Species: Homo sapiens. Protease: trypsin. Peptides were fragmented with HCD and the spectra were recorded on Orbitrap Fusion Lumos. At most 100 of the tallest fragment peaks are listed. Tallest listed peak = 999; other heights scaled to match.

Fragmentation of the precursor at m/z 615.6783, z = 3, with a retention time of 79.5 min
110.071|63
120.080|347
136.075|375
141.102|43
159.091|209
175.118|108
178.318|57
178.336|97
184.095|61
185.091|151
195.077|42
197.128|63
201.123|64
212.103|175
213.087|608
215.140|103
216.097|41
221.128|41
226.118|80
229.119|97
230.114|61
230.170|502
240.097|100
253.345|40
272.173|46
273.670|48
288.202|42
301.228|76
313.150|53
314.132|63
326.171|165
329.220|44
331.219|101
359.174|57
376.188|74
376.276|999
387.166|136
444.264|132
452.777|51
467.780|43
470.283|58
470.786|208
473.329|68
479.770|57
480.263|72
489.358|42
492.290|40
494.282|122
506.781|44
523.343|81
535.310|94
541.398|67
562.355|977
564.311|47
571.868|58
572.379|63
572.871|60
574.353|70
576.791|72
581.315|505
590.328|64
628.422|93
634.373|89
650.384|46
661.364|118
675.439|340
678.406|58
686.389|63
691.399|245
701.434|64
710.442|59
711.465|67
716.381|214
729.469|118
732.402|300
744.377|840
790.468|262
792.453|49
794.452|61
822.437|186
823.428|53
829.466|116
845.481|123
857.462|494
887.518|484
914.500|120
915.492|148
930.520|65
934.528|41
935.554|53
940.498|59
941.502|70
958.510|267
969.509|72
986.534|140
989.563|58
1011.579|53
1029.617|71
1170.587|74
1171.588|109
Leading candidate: (tmt)-TYSYLTPDLWK(tmt), high, 99%
Mods: a TMT 6/10/11-plex tag on the N-terminus and a TMT 6/10/11-plex tag on K11
Chemical formula: C83[13C]8H135N15[15N]2O23
Monoisotopic mass: 1844.0126 Da
Precursor mass error: +0.3 ppm
Matched intensity: 59%
Bonds covered: 10 of 10
Protein match: Small ribosomal subunit protein uS5 (RPS2, P15880)
Position in protein: 247-257
Stretches of unproven order: none
Fragment matches: 376.276: y1 | 562.355: y2 | 675.439: y3 | 790.468: y4 | 887.518: y5 | 444.264: y5++ | 331.219: b1 | 494.282: b2 | 581.315: b3 | 744.377: b4 | 857.462: b5 | 958.510: b6 | 1170.587: b8 | 940.498: b6-H2O | 716.381: a4 | 829.466: a5 | 930.520: a6 | 185.091: int(PD-CO) | 197.128: int(LT-H2O) | 201.123: int(DL-CO) | 213.087: int(PD) | 215.140: int(LT) | 229.119: int(DL) | 314.132: int(TPD) | 326.171: int(PDL) | 136.075: imm. Y | 159.091: imm. W | 230.170: intact tag | 941.502: b6-H2O M+1